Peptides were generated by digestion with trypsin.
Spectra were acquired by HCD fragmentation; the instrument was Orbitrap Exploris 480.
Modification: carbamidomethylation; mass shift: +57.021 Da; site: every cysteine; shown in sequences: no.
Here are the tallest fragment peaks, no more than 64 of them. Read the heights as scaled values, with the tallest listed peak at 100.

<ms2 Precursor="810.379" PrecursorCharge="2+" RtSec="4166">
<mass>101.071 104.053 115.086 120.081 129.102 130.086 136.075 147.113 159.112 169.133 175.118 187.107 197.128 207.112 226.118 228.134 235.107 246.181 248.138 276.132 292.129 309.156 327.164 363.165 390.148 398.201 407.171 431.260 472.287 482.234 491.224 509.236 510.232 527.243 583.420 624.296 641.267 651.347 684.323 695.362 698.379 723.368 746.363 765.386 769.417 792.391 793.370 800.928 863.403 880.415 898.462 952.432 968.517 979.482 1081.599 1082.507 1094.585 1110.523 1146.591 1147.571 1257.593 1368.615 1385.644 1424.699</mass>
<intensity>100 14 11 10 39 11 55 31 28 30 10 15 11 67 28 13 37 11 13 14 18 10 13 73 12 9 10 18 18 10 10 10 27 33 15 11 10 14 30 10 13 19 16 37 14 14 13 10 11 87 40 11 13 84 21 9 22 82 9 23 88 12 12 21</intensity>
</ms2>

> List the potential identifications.
- AYQFMVDNGYNAVK (confidence 99%)

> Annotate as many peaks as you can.
101.071 [Imm-Q]; 1257.593 [y11]; 880.415 [y8]; 979.482 [y9]; 1110.523 [y10]; 363.165 [b3]; 207.112 [a2]; 136.075 [Imm-Y]; 129.102 [y1-18]; 765.386 [y7]; 235.107 [b2]; 147.113 [y1]; 684.323 [y12-18^2]; 510.232 [b4]; 292.129 [internal YQ]; 431.260 [y4]; 276.132 [internal QF]; 104.053 [Imm-M]; 651.347 [y6]; 248.138 [internal QF-28]; 1368.615 [y12-17]; 1385.644 [y12]; 130.086 [y1-17]; 246.181 [y2]; 641.267 [b5]; 407.171 [internal QFM]; 120.081 [Imm-F]

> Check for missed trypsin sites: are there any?
The peptide contains none.

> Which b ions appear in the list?
b2, b3, b4 and b5.